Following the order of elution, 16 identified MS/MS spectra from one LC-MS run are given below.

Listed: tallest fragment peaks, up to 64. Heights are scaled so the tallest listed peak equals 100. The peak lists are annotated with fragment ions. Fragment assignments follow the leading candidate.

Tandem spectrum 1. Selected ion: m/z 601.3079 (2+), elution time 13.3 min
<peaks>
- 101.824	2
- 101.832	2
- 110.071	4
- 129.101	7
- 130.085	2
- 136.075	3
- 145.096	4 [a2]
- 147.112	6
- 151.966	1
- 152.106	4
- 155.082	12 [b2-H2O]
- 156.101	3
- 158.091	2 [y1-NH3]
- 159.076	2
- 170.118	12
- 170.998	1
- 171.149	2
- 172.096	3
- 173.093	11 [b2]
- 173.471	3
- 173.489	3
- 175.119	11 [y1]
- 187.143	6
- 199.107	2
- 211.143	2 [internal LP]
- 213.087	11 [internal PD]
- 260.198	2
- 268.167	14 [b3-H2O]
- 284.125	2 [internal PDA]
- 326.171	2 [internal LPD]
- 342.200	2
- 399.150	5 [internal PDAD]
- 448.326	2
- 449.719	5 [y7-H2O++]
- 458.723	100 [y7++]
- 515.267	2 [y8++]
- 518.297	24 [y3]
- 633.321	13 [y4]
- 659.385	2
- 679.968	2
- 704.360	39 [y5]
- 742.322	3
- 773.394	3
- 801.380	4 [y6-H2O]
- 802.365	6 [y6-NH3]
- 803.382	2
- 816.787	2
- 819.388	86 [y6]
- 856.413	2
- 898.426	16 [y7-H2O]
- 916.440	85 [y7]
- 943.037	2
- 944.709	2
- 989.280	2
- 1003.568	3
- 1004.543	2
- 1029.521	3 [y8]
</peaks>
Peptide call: ATLPDADK[+86.0368]ER
Match probability: 0.90
Modifications: hydroxyisobutyrylation on K8
Intensity explained: 82%
From protein: Alpha-actinin-1 (Actn1, Q7TPR4)
Order not shown by the fragments: A1-T2, K8-E9

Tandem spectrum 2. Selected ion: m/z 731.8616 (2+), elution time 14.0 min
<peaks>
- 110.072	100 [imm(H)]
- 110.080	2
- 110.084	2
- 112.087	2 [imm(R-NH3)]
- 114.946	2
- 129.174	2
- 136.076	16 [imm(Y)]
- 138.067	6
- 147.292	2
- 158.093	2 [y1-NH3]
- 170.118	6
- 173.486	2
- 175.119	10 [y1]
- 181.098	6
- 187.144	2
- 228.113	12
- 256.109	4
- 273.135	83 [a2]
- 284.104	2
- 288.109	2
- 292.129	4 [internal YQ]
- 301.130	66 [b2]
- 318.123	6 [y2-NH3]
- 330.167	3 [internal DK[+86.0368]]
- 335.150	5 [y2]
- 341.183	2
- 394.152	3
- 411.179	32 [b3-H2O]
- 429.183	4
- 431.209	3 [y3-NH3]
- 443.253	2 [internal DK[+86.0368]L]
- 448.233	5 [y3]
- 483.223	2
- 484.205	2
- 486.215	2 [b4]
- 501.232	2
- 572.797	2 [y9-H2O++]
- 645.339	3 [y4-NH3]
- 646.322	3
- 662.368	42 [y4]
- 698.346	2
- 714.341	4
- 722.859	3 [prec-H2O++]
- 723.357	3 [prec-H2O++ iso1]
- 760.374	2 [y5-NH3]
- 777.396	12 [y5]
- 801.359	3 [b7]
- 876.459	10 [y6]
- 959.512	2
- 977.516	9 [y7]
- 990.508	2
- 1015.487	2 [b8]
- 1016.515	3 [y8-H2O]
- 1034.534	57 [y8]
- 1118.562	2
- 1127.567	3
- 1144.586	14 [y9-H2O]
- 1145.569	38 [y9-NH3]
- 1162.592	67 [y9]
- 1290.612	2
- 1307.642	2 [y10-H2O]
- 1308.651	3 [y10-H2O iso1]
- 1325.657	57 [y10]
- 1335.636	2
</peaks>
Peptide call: HYQGTVDK[+86.0368]LC[+57.0215]R
Match probability: 0.90
Modifications: hydroxyisobutyrylation on K8 and carbamidomethylation on C10
Intensity explained: 88%
From protein: Syntaxin-binding protein 1 (Stxbp1, O08599)
Order not shown by the fragments: none

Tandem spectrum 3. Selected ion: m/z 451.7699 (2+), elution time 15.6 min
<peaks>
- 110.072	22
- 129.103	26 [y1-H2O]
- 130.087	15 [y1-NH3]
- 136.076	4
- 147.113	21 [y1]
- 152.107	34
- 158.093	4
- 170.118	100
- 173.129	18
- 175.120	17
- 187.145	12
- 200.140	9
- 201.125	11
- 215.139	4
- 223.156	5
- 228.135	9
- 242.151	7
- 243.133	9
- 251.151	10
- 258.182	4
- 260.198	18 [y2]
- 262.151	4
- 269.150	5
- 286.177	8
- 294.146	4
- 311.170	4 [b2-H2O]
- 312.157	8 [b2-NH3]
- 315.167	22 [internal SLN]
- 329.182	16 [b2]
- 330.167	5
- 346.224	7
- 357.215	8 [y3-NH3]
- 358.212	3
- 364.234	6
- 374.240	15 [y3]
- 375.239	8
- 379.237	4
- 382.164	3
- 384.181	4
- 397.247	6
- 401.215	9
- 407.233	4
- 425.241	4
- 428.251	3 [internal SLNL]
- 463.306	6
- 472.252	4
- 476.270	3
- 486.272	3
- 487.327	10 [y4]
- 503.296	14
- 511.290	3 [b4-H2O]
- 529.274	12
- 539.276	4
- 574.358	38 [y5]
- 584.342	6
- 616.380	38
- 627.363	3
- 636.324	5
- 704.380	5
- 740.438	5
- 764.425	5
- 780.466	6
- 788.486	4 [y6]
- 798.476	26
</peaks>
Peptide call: NK[+86.0368]SLNLK
Match probability: 0.90
Modifications: hydroxyisobutyrylation on K2
Intensity explained: 29%
From protein: Spliceosome RNA helicase Ddx39b (Ddx39b, Q9Z1N5)
Order not shown by the fragments: none

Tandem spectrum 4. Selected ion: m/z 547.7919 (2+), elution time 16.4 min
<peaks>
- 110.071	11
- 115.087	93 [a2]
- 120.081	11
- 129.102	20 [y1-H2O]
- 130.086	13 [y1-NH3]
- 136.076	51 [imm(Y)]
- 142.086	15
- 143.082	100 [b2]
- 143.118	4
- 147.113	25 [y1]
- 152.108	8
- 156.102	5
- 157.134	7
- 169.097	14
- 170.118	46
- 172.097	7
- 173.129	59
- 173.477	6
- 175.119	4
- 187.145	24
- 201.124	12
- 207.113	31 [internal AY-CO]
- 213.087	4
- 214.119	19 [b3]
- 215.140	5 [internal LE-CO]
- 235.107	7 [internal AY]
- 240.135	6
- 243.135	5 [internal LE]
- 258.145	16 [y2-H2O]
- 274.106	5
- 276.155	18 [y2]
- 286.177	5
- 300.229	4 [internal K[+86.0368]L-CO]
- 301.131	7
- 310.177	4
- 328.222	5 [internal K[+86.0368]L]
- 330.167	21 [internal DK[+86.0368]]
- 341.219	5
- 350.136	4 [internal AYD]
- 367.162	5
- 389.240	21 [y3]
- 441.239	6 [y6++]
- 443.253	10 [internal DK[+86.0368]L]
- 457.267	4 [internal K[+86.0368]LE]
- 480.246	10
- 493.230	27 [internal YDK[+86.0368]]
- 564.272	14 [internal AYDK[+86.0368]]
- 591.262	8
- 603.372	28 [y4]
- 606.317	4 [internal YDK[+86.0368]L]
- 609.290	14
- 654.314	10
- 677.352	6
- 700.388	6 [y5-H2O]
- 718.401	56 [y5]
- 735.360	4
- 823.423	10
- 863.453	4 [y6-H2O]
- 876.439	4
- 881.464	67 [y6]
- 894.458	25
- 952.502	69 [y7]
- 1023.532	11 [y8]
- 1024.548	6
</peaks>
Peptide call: AAAYDK[+86.0368]LEK
Match probability: 0.90
Modifications: hydroxyisobutyrylation on K6
Intensity explained: 67%
From protein: Myosin-11 (Myh11, O08638)
Order not shown by the fragments: none

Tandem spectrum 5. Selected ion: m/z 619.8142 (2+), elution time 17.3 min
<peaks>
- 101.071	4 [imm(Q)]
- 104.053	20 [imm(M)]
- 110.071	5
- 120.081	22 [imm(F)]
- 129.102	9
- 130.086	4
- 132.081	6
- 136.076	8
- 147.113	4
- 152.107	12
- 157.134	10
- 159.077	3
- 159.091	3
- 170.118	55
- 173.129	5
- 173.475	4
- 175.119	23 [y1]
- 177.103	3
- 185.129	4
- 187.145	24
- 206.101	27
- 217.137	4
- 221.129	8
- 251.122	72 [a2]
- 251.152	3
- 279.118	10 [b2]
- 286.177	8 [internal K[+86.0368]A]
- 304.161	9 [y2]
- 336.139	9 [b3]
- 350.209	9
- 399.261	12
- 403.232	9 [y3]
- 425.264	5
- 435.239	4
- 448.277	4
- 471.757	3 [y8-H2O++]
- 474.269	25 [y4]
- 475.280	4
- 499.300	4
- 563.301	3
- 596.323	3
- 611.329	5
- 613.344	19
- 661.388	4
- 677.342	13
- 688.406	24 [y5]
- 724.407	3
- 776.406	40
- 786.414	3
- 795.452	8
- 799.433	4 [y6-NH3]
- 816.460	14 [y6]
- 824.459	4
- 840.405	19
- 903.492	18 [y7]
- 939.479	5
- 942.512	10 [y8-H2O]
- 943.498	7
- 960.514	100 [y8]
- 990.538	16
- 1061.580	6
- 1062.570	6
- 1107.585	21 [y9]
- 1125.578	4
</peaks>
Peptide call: MFGSQK[+86.0368]AVER
Match probability: 0.90
Modifications: hydroxyisobutyrylation on K6
Intensity explained: 49%
Order not shown by the fragments: none

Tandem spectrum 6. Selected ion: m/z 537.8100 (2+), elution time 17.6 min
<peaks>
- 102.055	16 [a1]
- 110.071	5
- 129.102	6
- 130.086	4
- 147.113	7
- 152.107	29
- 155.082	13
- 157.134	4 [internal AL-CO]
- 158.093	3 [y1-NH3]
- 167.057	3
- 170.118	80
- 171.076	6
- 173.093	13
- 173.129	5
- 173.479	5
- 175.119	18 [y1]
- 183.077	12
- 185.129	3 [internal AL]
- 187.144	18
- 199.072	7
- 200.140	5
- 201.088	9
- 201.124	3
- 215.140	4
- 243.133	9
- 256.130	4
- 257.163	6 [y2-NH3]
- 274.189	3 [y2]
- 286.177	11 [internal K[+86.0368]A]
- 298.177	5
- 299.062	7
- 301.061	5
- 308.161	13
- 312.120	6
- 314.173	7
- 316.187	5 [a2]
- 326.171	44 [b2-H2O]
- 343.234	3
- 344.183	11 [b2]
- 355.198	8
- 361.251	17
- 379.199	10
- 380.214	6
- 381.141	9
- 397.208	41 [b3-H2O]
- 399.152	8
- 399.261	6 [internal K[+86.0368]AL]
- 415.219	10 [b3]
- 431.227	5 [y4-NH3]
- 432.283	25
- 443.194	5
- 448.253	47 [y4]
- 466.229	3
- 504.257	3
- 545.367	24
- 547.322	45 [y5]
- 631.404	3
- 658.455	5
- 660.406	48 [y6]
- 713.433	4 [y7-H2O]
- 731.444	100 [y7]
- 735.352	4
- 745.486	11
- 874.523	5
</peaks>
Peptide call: EK[+86.0368]ALVSSVR
Match probability: 0.90
Modifications: hydroxyisobutyrylation on K2
Intensity explained: 50%
From protein: Albumin (Alb, P07724)
Order not shown by the fragments: E1-K2

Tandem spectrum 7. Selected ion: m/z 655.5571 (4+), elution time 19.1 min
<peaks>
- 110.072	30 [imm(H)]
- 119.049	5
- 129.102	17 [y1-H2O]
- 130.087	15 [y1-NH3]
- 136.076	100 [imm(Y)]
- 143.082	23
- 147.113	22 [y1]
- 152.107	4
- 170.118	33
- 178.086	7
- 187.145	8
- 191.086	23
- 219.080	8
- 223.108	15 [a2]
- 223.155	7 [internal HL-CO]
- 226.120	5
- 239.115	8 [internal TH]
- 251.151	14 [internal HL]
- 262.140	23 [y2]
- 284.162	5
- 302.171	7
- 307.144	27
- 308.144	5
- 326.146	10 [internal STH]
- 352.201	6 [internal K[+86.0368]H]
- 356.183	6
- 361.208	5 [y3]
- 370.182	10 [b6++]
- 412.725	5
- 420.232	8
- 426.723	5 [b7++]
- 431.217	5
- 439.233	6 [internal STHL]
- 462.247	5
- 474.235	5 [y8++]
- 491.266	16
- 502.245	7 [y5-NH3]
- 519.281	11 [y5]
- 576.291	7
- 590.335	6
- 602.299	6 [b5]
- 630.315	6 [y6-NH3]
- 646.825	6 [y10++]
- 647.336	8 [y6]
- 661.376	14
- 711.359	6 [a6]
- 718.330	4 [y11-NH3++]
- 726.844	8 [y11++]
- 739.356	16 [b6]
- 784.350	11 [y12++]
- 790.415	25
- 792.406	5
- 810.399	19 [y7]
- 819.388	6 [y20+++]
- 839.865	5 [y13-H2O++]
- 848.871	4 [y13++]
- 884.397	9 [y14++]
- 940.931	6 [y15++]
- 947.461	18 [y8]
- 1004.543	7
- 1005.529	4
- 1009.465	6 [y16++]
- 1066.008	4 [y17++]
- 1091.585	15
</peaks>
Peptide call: YSTHLHLAEDC[+57.0215]MK[+86.0368]HYQGTVDK
Match probability: 0.90
Modifications: carbamidomethylation on C11 and hydroxyisobutyrylation on K13
Intensity explained: 62%
From protein: Syntaxin-binding protein 1 (Stxbp1, O08599)
Order not shown by the fragments: S2-H4, M12-K13, G17-T18

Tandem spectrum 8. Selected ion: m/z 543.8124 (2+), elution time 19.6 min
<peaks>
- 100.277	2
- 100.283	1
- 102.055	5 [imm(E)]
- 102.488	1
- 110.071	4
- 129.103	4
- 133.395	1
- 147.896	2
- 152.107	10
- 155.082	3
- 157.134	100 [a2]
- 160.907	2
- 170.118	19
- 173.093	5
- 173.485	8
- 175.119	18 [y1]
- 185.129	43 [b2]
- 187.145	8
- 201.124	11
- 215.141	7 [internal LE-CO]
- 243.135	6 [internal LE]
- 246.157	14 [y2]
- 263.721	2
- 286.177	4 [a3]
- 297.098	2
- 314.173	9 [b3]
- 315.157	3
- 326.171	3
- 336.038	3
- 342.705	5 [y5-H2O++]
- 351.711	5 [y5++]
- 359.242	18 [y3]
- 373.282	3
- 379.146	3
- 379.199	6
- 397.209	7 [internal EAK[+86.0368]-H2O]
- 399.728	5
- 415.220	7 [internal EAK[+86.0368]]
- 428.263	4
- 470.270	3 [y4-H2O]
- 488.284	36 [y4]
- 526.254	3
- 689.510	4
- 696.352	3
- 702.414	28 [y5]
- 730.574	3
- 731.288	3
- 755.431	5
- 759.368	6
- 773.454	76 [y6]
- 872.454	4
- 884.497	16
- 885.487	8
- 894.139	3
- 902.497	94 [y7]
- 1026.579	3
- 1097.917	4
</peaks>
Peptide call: ALEAK[+86.0368]ELAR
Match probability: 0.90
Modifications: hydroxyisobutyrylation on K5
Intensity explained: 73%
From protein: Intersectin-1 (Itsn1, Q9Z0R4)
Order not shown by the fragments: A1-L2

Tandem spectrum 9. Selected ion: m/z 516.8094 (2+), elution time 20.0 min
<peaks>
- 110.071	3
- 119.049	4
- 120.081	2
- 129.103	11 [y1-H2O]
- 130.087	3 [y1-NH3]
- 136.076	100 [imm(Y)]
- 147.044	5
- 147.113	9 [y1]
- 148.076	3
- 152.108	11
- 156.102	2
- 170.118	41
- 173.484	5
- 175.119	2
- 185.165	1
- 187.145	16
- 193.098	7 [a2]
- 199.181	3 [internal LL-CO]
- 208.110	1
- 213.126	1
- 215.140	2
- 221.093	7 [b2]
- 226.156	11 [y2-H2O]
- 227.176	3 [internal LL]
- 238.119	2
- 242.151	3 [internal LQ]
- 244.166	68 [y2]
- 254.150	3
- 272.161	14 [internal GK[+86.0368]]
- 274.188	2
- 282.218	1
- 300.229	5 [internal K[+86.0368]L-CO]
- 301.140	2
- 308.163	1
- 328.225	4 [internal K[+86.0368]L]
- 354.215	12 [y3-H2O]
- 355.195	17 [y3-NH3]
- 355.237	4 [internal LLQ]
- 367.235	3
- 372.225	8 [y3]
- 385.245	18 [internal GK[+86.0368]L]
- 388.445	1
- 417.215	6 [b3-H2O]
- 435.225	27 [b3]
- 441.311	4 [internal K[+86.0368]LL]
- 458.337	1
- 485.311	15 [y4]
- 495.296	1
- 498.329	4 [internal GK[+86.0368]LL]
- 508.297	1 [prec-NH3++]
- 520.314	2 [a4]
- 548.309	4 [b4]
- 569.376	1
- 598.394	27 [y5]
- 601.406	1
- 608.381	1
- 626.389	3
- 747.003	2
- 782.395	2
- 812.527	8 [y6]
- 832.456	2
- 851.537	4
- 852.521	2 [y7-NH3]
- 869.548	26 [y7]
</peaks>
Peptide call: YGK[+86.0368]LLQPK
Match probability: 0.90
Modifications: hydroxyisobutyrylation on K3
Intensity explained: 76%
From protein: Sodium/potassium-transporting ATPase subunit beta-1 (Atp1b1, P14094)
Order not shown by the fragments: none

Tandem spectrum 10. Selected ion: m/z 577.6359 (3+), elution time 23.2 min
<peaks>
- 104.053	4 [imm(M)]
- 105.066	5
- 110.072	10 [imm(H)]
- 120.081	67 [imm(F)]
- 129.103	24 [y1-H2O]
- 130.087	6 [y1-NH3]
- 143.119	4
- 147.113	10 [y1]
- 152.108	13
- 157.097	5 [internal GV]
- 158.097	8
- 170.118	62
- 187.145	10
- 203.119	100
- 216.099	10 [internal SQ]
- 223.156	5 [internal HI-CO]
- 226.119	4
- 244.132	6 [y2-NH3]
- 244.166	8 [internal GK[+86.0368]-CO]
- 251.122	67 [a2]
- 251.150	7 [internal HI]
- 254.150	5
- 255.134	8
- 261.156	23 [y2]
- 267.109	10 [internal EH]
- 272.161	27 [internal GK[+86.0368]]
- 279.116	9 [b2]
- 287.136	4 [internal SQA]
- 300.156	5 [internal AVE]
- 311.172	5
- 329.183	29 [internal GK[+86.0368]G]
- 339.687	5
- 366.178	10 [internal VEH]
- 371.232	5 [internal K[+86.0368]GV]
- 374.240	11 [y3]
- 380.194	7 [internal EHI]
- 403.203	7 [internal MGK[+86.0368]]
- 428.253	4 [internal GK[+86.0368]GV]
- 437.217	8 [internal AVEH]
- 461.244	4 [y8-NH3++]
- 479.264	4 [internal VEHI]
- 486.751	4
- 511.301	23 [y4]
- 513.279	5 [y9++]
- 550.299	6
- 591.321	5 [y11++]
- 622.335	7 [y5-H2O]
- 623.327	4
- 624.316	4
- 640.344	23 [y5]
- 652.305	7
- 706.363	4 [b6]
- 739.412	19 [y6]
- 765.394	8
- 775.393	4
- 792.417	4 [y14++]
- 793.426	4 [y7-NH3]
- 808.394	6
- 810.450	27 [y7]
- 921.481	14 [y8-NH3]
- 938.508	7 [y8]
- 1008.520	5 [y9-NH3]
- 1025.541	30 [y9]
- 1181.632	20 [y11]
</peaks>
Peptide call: FMGK[+86.0368]GVSQAVEHINK
Match probability: 0.90
Modifications: hydroxyisobutyrylation on K4
Intensity explained: 68%
Order not shown by the fragments: G3-K4, G5-V6

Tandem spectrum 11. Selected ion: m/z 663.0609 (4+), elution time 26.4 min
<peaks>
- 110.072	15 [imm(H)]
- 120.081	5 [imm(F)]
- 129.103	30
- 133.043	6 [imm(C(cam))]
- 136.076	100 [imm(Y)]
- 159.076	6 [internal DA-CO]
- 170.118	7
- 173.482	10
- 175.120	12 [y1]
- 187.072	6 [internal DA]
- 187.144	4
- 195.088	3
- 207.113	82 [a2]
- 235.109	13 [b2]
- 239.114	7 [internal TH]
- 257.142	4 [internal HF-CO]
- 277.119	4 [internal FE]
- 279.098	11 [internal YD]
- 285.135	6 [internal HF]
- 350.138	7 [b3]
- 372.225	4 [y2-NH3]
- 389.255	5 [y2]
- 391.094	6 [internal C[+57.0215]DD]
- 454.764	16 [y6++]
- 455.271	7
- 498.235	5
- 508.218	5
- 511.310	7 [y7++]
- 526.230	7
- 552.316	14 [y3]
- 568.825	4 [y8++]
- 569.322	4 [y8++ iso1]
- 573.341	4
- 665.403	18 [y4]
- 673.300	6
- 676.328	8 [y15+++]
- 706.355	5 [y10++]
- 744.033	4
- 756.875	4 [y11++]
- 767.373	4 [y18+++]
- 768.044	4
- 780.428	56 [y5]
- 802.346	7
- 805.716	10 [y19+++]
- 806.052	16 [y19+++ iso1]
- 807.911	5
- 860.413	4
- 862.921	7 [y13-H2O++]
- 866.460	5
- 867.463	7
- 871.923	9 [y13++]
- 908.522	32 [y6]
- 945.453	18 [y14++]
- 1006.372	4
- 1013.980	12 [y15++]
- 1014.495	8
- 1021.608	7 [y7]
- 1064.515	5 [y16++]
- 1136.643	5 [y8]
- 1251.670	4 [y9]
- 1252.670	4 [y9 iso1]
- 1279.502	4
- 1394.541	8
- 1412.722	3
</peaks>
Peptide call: AYDATTHFETTC[+57.0215]DDIKDIYK[+86.0368]R
Match probability: 0.90
Modifications: carbamidomethylation on C12 and hydroxyisobutyrylation on K20
Intensity explained: 79%
From protein: Rab GDP dissociation inhibitor beta (Gdi2, Q61598)
Order not shown by the fragments: A1-Y2, A4-T5, E9-T10

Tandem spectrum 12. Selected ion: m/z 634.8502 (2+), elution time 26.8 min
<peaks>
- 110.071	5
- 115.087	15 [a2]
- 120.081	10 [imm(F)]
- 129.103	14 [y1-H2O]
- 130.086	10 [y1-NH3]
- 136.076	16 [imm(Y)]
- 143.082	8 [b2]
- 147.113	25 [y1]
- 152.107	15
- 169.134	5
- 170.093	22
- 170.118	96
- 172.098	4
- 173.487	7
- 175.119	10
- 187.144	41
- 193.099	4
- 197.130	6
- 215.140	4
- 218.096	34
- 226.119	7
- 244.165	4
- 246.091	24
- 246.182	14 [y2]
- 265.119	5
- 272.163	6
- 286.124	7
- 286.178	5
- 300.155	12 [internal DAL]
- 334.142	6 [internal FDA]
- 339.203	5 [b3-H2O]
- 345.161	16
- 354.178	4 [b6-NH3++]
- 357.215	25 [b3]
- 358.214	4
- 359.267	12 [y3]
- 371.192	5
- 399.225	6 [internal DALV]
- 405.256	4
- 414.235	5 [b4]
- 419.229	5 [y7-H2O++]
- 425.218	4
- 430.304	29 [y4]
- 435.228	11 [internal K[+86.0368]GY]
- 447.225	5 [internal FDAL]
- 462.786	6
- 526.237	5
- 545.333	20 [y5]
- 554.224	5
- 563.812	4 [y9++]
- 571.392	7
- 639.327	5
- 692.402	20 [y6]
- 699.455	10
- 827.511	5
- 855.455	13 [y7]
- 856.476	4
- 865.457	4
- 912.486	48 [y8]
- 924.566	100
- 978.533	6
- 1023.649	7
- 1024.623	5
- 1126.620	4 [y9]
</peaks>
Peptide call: AAK[+86.0368]GYFDALVK
Match probability: 0.90
Modifications: hydroxyisobutyrylation on K3
Intensity explained: 40%
From protein: BAR/IMD domain-containing adapter protein 2 (Baiap2, Q8BKX1)
Order not shown by the fragments: none

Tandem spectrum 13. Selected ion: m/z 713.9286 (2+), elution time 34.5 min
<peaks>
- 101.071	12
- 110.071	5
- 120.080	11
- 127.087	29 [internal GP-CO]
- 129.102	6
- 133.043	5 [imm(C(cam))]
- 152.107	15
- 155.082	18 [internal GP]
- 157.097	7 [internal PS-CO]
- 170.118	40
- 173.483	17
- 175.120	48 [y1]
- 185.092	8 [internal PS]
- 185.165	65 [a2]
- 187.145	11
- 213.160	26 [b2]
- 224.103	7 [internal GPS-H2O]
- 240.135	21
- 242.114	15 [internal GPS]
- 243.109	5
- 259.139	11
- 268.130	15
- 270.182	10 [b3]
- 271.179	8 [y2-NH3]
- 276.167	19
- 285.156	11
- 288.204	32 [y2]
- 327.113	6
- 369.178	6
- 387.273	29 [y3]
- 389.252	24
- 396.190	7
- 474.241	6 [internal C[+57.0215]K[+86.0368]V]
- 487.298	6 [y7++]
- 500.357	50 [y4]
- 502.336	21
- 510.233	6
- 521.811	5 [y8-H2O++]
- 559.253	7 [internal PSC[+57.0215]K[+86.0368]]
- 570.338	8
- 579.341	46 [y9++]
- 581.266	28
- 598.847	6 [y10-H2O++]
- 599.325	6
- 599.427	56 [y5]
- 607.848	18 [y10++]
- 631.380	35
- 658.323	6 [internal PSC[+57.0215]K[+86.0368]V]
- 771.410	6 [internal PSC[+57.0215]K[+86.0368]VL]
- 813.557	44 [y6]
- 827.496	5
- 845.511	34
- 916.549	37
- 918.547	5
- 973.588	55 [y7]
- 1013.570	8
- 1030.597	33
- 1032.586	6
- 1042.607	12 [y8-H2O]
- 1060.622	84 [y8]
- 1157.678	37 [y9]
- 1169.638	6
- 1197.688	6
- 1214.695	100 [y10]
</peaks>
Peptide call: VLGPSC[+57.0215]K[+86.0368]VLVLR
Match probability: 0.90
Modifications: carbamidomethylation on C6 and hydroxyisobutyrylation on K7
Intensity explained: 64%
From protein: Gamma-adducin (Add3, Q9QYB5)
Order not shown by the fragments: V1-L2

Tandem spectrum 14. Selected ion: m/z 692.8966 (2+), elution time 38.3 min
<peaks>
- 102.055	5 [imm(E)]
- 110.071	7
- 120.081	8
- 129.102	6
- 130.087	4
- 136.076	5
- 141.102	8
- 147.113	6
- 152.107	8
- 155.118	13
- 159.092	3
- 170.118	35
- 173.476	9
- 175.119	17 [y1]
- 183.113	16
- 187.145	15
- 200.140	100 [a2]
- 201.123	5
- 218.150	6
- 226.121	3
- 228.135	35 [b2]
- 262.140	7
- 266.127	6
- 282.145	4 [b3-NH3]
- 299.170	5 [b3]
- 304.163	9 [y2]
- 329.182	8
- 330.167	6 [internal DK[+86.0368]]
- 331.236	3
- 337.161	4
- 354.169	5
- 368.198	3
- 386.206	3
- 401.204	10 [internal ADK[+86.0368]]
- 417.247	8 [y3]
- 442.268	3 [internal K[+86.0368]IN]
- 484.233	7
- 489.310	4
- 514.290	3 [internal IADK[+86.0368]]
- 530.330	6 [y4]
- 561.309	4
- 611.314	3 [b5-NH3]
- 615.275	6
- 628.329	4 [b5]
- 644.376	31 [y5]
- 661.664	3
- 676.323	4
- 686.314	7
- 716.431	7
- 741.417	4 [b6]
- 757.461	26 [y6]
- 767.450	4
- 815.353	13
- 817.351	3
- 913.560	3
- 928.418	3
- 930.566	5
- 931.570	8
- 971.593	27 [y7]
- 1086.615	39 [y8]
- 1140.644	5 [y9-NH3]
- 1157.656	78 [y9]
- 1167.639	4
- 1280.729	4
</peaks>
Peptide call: NIADK[+86.0368]INLIER
Match probability: 0.90
Modifications: hydroxyisobutyrylation on K5
Intensity explained: 60%
From protein: DmX-like protein 2 (Dmxl2, Q8BPN8)
Order not shown by the fragments: N1-I2

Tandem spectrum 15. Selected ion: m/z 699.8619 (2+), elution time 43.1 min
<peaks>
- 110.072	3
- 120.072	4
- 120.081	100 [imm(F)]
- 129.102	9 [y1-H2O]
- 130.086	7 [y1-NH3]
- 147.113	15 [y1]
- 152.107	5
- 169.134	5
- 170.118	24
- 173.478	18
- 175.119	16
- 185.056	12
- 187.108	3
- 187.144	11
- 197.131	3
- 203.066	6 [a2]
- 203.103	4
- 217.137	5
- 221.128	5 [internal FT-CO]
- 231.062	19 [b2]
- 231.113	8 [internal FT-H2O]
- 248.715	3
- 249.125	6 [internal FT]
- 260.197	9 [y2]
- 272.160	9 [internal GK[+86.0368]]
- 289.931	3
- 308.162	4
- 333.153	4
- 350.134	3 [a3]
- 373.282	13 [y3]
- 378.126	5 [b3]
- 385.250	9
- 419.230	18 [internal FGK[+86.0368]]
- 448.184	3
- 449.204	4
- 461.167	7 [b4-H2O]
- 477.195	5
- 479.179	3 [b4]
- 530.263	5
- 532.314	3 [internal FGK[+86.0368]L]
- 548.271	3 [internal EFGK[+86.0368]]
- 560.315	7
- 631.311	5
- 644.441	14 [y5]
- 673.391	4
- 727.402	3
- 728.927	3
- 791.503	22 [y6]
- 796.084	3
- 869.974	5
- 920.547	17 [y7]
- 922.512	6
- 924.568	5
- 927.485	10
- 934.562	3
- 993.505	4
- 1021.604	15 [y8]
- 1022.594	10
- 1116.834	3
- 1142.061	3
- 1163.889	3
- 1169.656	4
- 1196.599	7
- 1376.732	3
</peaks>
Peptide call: DDFTEFGK[+86.0368]LLK
Match probability: 0.90
Modifications: hydroxyisobutyrylation on K8
Intensity explained: 56%
Order not shown by the fragments: G7-K8

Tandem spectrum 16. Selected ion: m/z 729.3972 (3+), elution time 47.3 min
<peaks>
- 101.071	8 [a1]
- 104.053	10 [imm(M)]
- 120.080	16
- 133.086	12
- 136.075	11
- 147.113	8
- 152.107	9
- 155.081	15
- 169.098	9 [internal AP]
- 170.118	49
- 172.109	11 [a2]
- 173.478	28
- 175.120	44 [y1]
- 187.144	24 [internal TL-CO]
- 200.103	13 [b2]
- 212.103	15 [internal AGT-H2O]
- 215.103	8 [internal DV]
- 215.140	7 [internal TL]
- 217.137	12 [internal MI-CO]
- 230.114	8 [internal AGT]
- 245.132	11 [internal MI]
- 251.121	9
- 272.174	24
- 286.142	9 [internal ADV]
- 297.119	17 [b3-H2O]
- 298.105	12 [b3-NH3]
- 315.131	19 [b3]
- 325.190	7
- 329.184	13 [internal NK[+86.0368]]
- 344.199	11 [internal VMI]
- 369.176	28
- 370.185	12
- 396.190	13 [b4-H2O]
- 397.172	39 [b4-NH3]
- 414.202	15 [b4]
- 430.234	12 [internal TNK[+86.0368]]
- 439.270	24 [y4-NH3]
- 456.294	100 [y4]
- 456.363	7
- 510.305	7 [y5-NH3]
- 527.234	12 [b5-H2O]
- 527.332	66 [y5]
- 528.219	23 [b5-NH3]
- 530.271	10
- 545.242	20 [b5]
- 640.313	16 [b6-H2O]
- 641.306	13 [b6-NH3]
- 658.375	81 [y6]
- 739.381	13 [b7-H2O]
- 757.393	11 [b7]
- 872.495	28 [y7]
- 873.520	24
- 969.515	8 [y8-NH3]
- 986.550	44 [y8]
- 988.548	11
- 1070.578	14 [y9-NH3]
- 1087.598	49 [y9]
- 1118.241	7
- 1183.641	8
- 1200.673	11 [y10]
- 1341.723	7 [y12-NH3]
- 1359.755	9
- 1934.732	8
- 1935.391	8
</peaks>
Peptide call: QADVMIVAGTLTNK[+86.0368]MAPALR
Match probability: 0.90
Modifications: hydroxyisobutyrylation on K14
Intensity explained: 73%
From protein: NADH dehydrogenase [ubiquinone] iron-sulfur protein 7, mitochondrial (Ndufs7, Q9DC70)
Order not shown by the fragments: Q1-A2, I6-V7, A8-T10, P17-L19

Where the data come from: Organism: Mus musculus. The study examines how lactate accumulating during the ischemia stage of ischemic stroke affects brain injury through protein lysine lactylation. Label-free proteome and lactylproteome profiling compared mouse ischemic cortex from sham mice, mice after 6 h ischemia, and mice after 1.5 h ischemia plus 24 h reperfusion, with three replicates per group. The sample was digested using trypsin. Setup: Q Exactive Plus, HCD.